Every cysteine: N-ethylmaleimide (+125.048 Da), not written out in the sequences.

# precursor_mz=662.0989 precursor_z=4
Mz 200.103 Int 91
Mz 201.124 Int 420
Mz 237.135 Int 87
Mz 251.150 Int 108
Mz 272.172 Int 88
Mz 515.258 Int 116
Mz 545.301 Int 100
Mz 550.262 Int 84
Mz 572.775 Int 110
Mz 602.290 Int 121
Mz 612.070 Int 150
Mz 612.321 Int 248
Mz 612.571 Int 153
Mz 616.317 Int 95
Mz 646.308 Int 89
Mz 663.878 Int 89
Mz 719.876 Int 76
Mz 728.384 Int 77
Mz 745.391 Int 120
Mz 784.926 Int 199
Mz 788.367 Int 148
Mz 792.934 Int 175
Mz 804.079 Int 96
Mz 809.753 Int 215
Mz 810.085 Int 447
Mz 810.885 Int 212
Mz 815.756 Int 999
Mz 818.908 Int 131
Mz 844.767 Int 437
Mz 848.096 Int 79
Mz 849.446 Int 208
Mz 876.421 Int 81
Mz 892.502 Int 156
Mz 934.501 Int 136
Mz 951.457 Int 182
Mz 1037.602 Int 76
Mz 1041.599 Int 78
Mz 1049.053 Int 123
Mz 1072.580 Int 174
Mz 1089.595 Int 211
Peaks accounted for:
1089.60  y9
545.30  y9 2+
728.38  y12 2+ +QTH
784.93  y13 2+ +L
849.45  y14 2+ +Q(deam)
934.50  y16 2+ +GL
1049.05  y18 2+ +TQ
745.39  y19 3+ +H
815.76  y21 3+ +PN
612.07  y21 4+
844.77  y22 3+ +S
201.12  b2 +LS
719.88  y12-NH3 2+
818.91  b15-NH3 2+
612.32  y21 4+ isotope
612.57  y21 4+ 2nd isotope
Suggested sequence: LSPNHTQGLQ(deam)LQTHPNVDKELFK
Conf.: probable, 85%
PTMs: deamidation on Q10 | Intensity explained: 54% | Bond coverage: 9 of 22 | Observed mass: 2644.366 Da

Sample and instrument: The sample analysed here came from Drosophila melanogaster. Peptides were generated by digestion with trypsin. Spectra were recorded on Q Exactive Plus using HCD fragmentation.